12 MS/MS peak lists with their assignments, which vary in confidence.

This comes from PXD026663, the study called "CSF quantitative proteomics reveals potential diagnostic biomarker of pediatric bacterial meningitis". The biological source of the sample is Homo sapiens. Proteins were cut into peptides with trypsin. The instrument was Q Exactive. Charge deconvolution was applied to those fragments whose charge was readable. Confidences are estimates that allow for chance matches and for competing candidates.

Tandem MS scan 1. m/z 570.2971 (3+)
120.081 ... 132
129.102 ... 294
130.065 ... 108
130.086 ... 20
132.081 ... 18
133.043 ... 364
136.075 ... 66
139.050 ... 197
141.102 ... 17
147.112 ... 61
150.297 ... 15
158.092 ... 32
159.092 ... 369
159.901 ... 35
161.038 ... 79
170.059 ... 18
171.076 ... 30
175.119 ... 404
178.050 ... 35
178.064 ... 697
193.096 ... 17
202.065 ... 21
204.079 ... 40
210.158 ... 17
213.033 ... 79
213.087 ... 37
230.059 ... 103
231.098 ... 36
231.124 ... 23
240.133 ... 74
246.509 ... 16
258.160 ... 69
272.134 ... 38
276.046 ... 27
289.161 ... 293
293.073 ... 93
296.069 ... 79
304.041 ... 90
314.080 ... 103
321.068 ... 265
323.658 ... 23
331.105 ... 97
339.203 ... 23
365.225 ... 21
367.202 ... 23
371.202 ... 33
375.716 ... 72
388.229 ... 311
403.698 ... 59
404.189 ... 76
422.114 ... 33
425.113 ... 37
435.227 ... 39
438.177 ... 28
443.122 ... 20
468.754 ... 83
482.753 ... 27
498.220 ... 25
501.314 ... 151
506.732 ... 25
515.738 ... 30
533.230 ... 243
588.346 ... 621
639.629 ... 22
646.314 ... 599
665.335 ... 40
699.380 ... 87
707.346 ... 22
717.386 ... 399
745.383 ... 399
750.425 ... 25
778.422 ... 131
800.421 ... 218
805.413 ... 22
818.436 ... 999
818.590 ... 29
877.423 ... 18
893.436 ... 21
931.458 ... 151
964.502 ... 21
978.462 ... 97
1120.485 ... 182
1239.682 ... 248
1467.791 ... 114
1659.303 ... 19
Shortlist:
#1 VKHN[Deamidated]GQIWVLENDR [85%]
#2 VKHNGQ[Deamidated]IWVLENDR [15%]
Same sequence; the site is what is uncertain.
What each peak is for the leading candidate: [(646.314, "y5"), (175.119, "y1"), (745.383, "y6"), (159.092, "imm W"), (533.230, "y4"), (931.458, "y7"), (778.422, "b7"), (404.189, "y3"), (665.335, "b6"), (272.134, "y2-H2O"), (158.092, "y1-NH3"), (482.753, "b8++"), (750.425, "a7"), (323.658, "y5++"), (805.413, "y13++"), (964.502, "b8"), (365.225, "b3"), (210.158, "b2-H2O")]

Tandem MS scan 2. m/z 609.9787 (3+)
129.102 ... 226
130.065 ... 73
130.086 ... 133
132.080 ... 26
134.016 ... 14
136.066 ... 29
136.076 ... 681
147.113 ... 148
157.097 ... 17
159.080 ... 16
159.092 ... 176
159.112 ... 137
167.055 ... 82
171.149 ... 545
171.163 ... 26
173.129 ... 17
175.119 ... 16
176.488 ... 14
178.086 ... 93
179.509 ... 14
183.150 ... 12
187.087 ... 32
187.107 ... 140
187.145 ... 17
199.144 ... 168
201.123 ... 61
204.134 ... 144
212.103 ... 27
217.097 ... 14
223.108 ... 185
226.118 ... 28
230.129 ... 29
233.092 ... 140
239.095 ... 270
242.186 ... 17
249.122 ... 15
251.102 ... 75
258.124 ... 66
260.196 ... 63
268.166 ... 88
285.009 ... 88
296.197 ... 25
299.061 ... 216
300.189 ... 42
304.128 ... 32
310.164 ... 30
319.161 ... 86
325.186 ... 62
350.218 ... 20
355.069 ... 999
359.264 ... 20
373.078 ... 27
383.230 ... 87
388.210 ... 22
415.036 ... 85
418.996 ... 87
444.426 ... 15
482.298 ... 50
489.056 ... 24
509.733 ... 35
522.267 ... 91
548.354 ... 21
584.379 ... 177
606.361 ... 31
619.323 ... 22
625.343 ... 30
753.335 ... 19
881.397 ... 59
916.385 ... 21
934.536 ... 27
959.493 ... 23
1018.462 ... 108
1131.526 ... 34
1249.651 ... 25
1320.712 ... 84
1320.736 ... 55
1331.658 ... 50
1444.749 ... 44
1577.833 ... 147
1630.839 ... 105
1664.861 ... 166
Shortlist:
#1 YSAWAESVTNLPQVIK with a sodium ion in place of a proton (+21.982 Da) (unlocalised) [90%]
What each peak is: [(136.076, "imm Y"), (129.102, "y1-H2O"), (223.108, "a2"), (584.379, "y5"), (159.092, "imm W"), (1664.861, "y15"), (147.113, "y1"), (1577.833, "y14"), (233.092, "b2-H2O"), (130.086, "y1-NH3"), (1320.712, "y12"), (251.102, "b2"), (260.196, "y2"), (325.186, "internal NLP"), (304.128, "b3-H2O"), (625.343, "y11++"), (916.385, "b8"), (359.264, "y3"), (242.186, "y2-H2O")]

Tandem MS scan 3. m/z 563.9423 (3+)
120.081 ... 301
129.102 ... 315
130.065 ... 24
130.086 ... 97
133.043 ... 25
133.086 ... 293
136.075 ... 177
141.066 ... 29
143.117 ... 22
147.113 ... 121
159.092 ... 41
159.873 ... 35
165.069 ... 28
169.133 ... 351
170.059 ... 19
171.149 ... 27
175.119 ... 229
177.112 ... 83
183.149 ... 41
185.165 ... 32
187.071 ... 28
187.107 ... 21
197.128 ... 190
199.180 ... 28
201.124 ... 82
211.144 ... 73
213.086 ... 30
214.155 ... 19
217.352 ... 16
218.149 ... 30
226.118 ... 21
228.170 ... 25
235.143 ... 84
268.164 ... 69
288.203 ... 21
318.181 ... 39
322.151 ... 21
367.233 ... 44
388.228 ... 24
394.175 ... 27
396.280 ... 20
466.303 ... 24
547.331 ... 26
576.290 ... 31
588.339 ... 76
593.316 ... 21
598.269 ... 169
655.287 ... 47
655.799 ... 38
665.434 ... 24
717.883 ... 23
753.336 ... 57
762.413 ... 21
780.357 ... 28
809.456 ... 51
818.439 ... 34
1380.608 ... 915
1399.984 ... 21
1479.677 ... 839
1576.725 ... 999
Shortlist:
#1 LPVANPQAC[Carbamidomethyl]ENWLR + a sodium ion in place of a proton (+21.982 Da) (site open) [90%]
What each peak is: [(1576.725, "y13"), (1380.608, "y11"), (1479.677, "y12"), (169.133, "internal PV-CO"), (175.119, "y1"), (197.128, "internal PV"), (598.269, "y9++"), (211.144, "b2"), (268.164, "internal PVA"), (655.287, "y10++"), (159.092, "imm W"), (183.149, "a2"), (780.357, "y13-NH3++"), (133.043, "imm C(cam)"), (288.203, "y2"), (226.118, "internal PQ")]

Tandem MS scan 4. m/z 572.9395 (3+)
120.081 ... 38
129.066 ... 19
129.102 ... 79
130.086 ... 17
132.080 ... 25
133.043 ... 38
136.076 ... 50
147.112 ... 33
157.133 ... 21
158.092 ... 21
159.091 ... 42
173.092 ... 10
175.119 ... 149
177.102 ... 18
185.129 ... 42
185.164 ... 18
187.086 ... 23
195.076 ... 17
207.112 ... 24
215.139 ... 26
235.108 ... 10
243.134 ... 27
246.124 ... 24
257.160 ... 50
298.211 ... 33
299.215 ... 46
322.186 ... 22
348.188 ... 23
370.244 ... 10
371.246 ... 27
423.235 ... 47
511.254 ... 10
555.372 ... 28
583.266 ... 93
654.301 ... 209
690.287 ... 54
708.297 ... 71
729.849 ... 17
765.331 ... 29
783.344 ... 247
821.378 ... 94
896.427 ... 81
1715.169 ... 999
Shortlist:
#1 [Carbamidomethyl]-KC[Carbamidomethyl]STSSLLEAC[Carbamidomethyl]TFR [40%]
#2 K[Carbamidomethyl]C[Carbamidomethyl]STSSLLEAC[Carbamidomethyl]TFR [5%]
Same sequence; the site is what is uncertain.
What each peak is for the leading candidate: [(783.344, "y6"), (654.301, "y5"), (175.119, "y1"), (821.378, "b7"), (583.266, "y4"), (896.427, "y7"), (708.297, "b6"), (690.287, "b6-H2O"), (423.235, "y3"), (120.081, "imm F"), (133.043, "imm C(cam)"), (765.331, "y6-H2O"), (322.186, "y2"), (158.092, "y1-NH3")]

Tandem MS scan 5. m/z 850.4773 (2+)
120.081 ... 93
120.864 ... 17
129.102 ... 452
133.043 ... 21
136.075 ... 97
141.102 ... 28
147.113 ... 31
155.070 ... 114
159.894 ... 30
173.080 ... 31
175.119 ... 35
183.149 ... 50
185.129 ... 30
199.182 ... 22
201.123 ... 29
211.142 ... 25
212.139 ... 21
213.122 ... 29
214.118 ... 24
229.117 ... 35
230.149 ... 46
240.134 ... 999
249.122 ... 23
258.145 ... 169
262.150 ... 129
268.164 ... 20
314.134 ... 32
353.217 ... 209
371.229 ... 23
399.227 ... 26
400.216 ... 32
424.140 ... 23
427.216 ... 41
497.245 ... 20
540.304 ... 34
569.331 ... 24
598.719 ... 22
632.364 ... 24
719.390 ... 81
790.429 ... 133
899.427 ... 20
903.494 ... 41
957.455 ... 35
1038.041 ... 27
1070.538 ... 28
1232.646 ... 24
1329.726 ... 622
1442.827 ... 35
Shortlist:
#1 [Carbamidomethyl]-VTIPTDLIASSGDIIK [40%]
What each peak is: [(240.134, "b2-H2O"), (1329.726, "y13"), (129.102, "a1"), (353.217, "b3-H2O"), (258.145, "b2"), (790.429, "y8"), (719.390, "y7"), (183.149, "internal IP-CO"), (230.149, "a2"), (427.216, "internal IPTD"), (229.117, "internal DL"), (540.304, "internal PTDLI"), (314.134, "internal PTD"), (147.113, "y1"), (185.129, "internal IA"), (201.123, "internal DL-CO"), (399.227, "internal GDII"), (211.142, "internal IP"), (632.364, "y6"), (569.331, "b5"), (371.229, "b3")]

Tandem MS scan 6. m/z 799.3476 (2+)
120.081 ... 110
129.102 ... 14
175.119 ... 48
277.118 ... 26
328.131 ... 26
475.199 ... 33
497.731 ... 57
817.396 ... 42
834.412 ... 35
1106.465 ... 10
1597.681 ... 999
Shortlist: no reliable match

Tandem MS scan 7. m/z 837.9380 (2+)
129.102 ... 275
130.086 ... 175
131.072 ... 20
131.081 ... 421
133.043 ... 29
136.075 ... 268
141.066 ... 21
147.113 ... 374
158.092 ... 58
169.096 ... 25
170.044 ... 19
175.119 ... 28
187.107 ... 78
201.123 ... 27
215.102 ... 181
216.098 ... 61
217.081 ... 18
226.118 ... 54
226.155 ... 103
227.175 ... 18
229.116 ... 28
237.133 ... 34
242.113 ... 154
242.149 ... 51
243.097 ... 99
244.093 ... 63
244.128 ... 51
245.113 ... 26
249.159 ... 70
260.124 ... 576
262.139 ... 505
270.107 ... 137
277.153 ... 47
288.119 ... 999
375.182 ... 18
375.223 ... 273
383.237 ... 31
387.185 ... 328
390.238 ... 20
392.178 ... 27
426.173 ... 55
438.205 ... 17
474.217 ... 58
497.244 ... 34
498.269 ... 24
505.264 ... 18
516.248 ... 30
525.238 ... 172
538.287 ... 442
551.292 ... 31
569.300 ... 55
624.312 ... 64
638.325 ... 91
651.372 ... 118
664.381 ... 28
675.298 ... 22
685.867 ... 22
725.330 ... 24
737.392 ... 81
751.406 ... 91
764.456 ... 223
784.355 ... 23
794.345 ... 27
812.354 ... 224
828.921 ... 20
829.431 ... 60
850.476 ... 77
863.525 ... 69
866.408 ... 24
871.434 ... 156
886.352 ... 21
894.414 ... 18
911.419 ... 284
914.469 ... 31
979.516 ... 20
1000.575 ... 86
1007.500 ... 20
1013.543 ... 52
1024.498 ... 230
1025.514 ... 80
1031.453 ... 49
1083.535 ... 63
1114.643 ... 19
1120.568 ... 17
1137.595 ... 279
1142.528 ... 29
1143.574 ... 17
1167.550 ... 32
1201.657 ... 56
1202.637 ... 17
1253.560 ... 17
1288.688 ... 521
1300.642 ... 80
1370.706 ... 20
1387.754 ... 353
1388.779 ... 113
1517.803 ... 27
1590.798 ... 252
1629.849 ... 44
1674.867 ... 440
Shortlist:
#1 [Carbamidomethyl]-TEVSSNHVLIYLDK [65%]
#2 TE[Carbamidomethyl]VSSNHVLIYLDK [10%]
Same sequence; the site is what is uncertain.
What each peak is for the leading candidate: [(288.119, "b2"), (260.124, "a2"), (1288.688, "y11"), (262.139, "y2"), (538.287, "y4"), (1674.867, "precursor"), (131.081, "a1"), (147.113, "y1"), (1387.754, "y12"), (387.185, "b3"), (911.419, "b8"), (1137.595, "b10"), (129.102, "y1-H2O"), (375.223, "y3"), (136.075, "imm Y"), (1024.498, "b9"), (812.354, "b7"), (764.456, "y6"), (130.086, "y1-NH3"), (270.107, "b2-H2O"), (651.372, "y5"), (1000.575, "y8"), (1300.642, "b11"), (187.107, "internal VS"), (249.159, "internal IY-CO"), (863.525, "y7"), (829.431, "precursor-NH3++"), (474.217, "b4"), (1201.657, "y10"), (426.173, "internal SSNH"), (569.300, "b10++"), (244.128, "y2-H2O"), (277.153, "internal IY"), (237.133, "internal HV"), (229.116, "internal EV"), (201.123, "internal EV-CO"), (794.345, "b7-H2O"), (245.113, "y2-NH3"), (169.096, "internal VS-H2O"), (784.355, "a7"), (675.298, "b6"), (685.867, "y12-NH3++"), (828.921, "precursor-H2O++"), (390.238, "internal LIY"), (227.175, "internal LI"), (505.264, "internal IYLD"), (438.205, "internal SNHV"), (1120.568, "b10-NH3")]

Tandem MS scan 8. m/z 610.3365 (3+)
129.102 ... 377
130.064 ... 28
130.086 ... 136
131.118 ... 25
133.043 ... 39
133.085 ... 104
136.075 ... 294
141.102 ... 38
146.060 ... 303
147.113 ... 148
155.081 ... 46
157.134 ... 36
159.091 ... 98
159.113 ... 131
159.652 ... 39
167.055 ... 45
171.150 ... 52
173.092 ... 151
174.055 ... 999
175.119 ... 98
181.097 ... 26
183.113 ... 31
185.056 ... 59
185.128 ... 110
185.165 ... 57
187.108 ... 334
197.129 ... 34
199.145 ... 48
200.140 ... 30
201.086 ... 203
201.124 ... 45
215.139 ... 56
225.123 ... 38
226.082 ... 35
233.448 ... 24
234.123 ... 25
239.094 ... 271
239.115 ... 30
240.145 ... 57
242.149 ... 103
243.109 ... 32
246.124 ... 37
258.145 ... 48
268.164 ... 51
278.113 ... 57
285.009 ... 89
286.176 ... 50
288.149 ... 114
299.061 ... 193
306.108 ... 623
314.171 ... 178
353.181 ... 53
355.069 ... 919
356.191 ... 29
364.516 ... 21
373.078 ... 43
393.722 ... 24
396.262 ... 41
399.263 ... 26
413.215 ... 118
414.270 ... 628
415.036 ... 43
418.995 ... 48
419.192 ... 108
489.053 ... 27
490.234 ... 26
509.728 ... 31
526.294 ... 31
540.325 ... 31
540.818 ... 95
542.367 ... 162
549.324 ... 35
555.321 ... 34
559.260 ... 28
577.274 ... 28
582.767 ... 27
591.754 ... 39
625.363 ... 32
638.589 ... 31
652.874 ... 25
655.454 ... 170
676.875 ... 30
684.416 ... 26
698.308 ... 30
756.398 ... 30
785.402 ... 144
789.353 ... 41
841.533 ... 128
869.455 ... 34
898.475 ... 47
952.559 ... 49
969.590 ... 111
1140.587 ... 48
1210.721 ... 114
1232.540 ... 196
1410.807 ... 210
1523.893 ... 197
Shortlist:
#1 SW[Dioxidation]LAELQQWLKPGLK [90%]
What each peak is: [(414.270, "y4"), (306.108, "b2"), (129.102, "y1-H2O"), (1410.807, "y12"), (1523.893, "y13"), (314.171, "internal LAE"), (655.454, "y6"), (542.367, "y5"), (147.113, "y1"), (785.402, "b13++"), (130.086, "y1-NH3"), (159.113, "y3++"), (841.533, "y7"), (1210.721, "y10"), (969.590, "y8"), (419.192, "b3"), (159.091, "imm W"), (540.818, "y9-NH3++"), (278.113, "a2"), (268.164, "internal PGL"), (952.559, "y8-NH3"), (396.262, "y4-H2O"), (549.324, "y9++"), (490.234, "b4")]

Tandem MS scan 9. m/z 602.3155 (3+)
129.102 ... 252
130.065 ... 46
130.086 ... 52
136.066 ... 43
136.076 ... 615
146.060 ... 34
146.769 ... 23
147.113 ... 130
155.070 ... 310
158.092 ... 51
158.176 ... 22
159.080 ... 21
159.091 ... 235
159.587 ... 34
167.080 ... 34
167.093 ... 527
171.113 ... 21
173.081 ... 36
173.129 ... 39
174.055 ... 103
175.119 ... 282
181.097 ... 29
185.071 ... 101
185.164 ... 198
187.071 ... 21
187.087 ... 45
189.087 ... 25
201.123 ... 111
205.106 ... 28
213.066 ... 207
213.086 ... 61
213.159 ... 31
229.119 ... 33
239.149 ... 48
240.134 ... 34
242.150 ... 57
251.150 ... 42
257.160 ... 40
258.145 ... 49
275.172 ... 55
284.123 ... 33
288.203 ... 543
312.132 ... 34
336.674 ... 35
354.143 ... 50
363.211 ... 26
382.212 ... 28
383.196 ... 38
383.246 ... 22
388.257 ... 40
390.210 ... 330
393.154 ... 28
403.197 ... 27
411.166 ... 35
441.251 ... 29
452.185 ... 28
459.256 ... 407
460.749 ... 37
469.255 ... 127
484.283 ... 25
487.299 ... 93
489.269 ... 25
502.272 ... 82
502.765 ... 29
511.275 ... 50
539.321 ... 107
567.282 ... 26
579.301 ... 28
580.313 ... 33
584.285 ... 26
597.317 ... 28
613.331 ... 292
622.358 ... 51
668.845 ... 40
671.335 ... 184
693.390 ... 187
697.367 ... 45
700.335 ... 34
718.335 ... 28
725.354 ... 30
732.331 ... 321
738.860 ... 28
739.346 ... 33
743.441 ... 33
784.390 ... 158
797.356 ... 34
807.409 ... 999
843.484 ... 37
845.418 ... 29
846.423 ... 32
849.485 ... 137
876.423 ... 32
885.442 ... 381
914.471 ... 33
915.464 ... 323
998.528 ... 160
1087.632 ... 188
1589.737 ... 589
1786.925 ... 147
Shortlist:
#1 VRDIEH[Carbamidomethyl]LTSLDFFR [75%]
What each peak is: [(807.409, "b6"), (885.442, "y7"), (613.331, "b5"), (175.119, "y1"), (998.528, "y8"), (784.390, "y6"), (469.255, "y3"), (502.272, "b8-H2O++"), (158.092, "y1-NH3"), (511.275, "b8++"), (239.149, "b2-NH3"), (697.367, "y5"), (668.845, "b11++"), (460.749, "b7++"), (502.765, "b8-NH3++"), (584.285, "y4"), (484.283, "b4")]

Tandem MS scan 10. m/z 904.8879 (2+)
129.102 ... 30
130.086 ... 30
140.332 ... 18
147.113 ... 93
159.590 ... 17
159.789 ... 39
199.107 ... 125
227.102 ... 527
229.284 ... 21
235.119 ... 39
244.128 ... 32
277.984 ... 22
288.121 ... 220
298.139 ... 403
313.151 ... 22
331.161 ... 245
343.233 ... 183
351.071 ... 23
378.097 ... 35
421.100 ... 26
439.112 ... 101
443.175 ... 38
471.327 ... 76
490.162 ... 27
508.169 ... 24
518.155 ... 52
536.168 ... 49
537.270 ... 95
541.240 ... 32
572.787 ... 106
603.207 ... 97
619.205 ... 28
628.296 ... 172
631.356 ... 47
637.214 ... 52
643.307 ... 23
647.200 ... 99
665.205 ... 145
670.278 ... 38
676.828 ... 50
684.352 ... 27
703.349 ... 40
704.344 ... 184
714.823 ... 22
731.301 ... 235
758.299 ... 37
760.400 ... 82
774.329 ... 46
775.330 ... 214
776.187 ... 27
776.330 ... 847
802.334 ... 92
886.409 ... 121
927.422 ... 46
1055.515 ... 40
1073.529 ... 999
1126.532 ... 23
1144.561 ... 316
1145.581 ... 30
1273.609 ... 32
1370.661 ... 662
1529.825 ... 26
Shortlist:
#1 EGTC[Trioxidation]PEAPTDEC[Carbamidomethyl]KPVK [90%]
What each peak is: [(1073.529, "y9"), (1370.661, "y12"), (227.102, "internal PE"), (298.139, "internal PEA"), (1144.561, "y10"), (731.301, "internal PTDEC[Carbamidomethyl]K"), (288.121, "b3"), (343.233, "y3"), (628.296, "y11-H2O++"), (665.205, "b6"), (199.107, "internal PT"), (572.787, "y10++"), (439.112, "b4"), (647.200, "b6-H2O"), (603.207, "internal PTDEC[Carbamidomethyl]"), (537.270, "y9++"), (147.113, "y1"), (760.400, "y6"), (471.327, "y4"), (518.155, "b5-H2O"), (637.214, "a6"), (676.828, "y12-H2O++"), (536.168, "b5"), (631.356, "y5"), (1055.515, "y9-H2O"), (443.175, "internal PTDE"), (378.097, "internal C[Trioxidation]PE"), (1273.609, "y11"), (130.086, "y1-NH3"), (129.102, "y1-H2O"), (421.100, "b4-H2O"), (508.169, "a5")]

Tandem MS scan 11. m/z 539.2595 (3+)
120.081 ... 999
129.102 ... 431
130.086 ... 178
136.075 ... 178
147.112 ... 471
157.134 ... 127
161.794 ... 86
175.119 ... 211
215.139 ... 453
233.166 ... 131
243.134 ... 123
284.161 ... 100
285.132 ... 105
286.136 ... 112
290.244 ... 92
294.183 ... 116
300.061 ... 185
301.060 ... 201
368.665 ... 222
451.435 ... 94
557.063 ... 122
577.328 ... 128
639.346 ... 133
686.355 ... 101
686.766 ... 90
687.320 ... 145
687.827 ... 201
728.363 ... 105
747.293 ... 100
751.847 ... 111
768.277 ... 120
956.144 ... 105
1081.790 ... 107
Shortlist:
#1 LEDMEQALSPSVFK, carrying a sodium ion in place of a proton (+21.982 Da) at an undetermined site [40%]
What each peak is: [(120.081, "imm F"), (147.112, "y1"), (215.139, "a2"), (129.102, "y1-H2O"), (687.827, "y12++ isotope"), (130.086, "y1-NH3"), (687.320, "y12++"), (577.328, "y5"), (243.134, "b2"), (768.277, "b6"), (294.183, "y2"), (751.847, "y13++"), (284.161, "internal PSV")]

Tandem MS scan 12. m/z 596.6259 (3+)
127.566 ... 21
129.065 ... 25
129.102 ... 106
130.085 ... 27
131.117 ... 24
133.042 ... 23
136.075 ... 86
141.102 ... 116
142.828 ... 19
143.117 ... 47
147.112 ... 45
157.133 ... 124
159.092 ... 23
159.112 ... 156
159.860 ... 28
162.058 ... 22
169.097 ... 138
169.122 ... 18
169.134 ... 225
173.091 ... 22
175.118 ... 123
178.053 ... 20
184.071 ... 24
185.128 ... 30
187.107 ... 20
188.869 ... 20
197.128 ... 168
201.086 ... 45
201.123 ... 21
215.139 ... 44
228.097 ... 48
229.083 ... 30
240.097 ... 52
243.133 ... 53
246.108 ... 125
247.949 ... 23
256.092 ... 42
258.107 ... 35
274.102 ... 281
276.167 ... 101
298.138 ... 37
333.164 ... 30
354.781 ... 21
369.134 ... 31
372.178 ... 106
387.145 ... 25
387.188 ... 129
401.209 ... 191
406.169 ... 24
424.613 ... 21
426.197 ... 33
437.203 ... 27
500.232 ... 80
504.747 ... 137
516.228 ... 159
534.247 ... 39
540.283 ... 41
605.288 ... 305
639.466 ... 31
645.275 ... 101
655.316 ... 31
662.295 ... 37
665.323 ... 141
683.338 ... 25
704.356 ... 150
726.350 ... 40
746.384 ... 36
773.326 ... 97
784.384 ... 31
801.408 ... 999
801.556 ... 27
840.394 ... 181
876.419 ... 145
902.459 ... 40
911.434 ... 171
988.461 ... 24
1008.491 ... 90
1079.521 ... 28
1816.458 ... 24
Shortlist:
#1 [Carbamidomethyl]-SELEEQLTPVAEETR [70%]
What each peak is: [(801.408, "y7"), (605.288, "y5"), (274.102, "b2"), (169.134, "internal PV-CO"), (401.209, "y7++"), (197.128, "internal PV"), (516.228, "b4"), (704.356, "y6"), (387.188, "b3"), (246.108, "a2"), (175.118, "y1"), (372.178, "internal ELE"), (276.167, "y2"), (645.275, "b5"), (773.326, "b6"), (500.232, "internal LEEQ"), (243.133, "internal EL"), (240.097, "internal EQ-H2O"), (201.086, "internal AE"), (215.139, "internal LT"), (256.092, "b2-H2O"), (902.459, "y8"), (534.247, "y4"), (258.107, "internal EQ"), (784.384, "y7-NH3"), (173.091, "internal AE-CO")]